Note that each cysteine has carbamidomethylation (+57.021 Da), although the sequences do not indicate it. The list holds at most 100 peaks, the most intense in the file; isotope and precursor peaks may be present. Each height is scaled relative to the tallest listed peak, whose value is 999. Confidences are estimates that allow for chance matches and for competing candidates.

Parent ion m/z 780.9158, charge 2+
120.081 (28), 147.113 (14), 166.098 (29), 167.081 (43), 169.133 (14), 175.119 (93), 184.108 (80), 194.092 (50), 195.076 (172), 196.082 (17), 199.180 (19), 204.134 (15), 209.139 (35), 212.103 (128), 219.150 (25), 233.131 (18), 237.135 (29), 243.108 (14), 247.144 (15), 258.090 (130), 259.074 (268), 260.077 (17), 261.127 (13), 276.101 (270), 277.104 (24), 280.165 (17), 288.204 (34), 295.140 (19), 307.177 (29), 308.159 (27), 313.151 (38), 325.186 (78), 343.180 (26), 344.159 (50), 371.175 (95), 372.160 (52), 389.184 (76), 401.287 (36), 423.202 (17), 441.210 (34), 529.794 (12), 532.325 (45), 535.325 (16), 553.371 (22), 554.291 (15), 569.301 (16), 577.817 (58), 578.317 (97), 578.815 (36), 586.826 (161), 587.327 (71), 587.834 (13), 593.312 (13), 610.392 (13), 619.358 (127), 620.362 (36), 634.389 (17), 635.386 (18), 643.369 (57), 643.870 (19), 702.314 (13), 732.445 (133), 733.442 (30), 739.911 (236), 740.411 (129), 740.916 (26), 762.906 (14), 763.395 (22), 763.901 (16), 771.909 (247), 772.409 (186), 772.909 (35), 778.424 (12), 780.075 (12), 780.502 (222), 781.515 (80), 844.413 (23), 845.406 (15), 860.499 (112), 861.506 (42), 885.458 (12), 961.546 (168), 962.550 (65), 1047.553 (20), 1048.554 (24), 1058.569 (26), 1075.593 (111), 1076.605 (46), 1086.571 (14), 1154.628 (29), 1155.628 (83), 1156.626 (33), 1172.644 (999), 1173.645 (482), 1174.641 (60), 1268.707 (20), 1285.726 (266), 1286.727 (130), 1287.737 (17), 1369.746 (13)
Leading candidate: QM[+15.9949]LPNTQLSMLLR
Estimated probability: 99%
Modifications: oxidation on M2; Elemental formula: C66H117N19O20S2; Matched intensity: 76%; Bond coverage: 11 of 12; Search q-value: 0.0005; From protein: Oxaloacetate decarboxylase alpha subunit (lpg0466, Q5ZYA6); Order not shown by the fragments: Q1-M2
Annotated peaks:
- y1+, 175.119
- b2-CH4SO+, 212.103
- int. M[+15.9949]L-CO, 233.131
- b2-H2O+, 258.090
- b2-NH3+, 259.074
- b2-NH3+ isotope, 260.077
- int. M[+15.9949]L, 261.127
- b2+, 276.101
- b2+ isotope, 277.104
- y2+, 288.204
- int. PNT-H2O, 295.140
- int. PNT, 313.151
- b3-CH4SO+, 325.186
- int. NTQ, 344.159
- b3-H2O+, 371.175
- b3-NH3+, 372.160
- b3+, 389.184
- y3+, 401.287
- int. PNTQ, 441.210
- y4+, 532.325
- int. PNTQL, 554.291
- y10-H2O++, 577.817
- y10-NH3++, 578.317
- y10-NH3++ isotope, 578.815
- y10++, 586.826
- y10++ isotope, 587.327
- y10++ 2nd isotope, 587.834
- y5+, 619.358
- y5+ isotope, 620.362
- y11++, 643.369
- y11++ isotope, 643.870
- y6+, 732.445
- y6+ isotope, 733.442
- parent-H2O++, 771.909
- parent-H2O++ isotope, 772.409
- parent-H2O++ 2nd isotope, 772.909
- y7+, 860.499
- y7+ isotope, 861.506
- y8+, 961.546
- y8+ isotope, 962.550
- y9-NH3+, 1058.569
- y9+, 1075.593
- y9+ isotope, 1076.605
- y10-H2O+, 1154.628
- y10-NH3+, 1155.628
- y10-NH3+ isotope, 1156.626
- y10+, 1172.644
- y10+ isotope, 1173.645
- y10+ 2nd isotope, 1174.641
- y11-NH3+, 1268.707
- y11+, 1285.726
- y11+ isotope, 1286.727
- y11+ 2nd isotope, 1287.737

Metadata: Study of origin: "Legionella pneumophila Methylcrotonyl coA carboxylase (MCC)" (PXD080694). Species in the dataset: Legionella pneumophila subsp. pneumophila and Legionella pneumophila subsp. pneumophila str. Philadelphia 1. Recorded for this sample: strain: Philadelphia 1 (ATCC 33152); extract: StrepXT affinity purification, SDS-PAGE gel band. The protease used was trypsin. Instrument | Orbitrap Exploris 240.